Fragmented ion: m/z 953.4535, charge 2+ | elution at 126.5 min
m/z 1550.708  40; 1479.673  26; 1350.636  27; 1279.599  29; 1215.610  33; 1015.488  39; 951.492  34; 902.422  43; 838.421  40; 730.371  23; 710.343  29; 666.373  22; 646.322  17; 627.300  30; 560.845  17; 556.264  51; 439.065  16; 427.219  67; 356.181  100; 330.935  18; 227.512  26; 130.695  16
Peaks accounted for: b3 356.181, b4 427.219, b5 556.264, b6 627.300, b7-H2O 710.343, y6 730.371, y8 902.422, y9-CH4SO 951.492, y9 1015.488, y11-CH4SO 1215.610, y11 1279.599, y12 1350.636, y13 1479.673, y14 1550.708
Putative IDs:
1) [Formyl]-DIVAEATYLGDHTM[Oxidation]AVR [about even, 40%]
2) other [about even, 60%]

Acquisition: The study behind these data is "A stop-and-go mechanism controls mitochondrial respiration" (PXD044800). The material is from Saccharomyces cerevisiae. Proteins were cut into peptides with trypsin. The mass spectrometer used for acquisition was Orbitrap Exploris 480.